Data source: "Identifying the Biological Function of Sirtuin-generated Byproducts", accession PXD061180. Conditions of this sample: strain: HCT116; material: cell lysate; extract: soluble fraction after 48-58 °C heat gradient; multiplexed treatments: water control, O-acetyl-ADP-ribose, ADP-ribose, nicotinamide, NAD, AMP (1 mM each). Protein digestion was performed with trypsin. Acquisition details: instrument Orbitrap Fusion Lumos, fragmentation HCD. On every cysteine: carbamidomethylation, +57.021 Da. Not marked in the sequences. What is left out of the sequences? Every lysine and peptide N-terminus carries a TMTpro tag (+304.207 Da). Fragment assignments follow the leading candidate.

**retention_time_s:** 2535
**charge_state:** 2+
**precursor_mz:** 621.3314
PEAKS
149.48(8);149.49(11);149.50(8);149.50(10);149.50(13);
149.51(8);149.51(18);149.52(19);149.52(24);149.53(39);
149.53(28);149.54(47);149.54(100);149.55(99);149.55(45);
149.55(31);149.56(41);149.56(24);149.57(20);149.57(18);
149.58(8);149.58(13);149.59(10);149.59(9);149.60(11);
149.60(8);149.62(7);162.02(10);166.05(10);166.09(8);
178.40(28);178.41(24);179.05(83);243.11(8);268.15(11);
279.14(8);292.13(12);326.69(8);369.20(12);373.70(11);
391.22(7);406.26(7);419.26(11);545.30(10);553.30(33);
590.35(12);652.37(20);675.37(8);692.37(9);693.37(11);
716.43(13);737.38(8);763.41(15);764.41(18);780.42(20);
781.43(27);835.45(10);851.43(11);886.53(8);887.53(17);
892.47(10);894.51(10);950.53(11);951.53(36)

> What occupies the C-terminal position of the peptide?
The residue is cysteine (C).

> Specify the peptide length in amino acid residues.
Its length is 8 residues.

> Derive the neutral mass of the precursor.
1240.648 Da = 2 × (m/z − 1.00728).

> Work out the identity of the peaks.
[(179.05, "y1"), (292.13, "y2"), (406.26, "b1"), (553.30, "b2"), (652.37, "b3"), (780.42, "b4"), (950.53, "b6"), (716.43, "b4-64"), (886.53, "b6-64")]

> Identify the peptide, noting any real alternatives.
  TM[+15.9949]VQLGIC [high]

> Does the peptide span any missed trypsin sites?
No missed sites.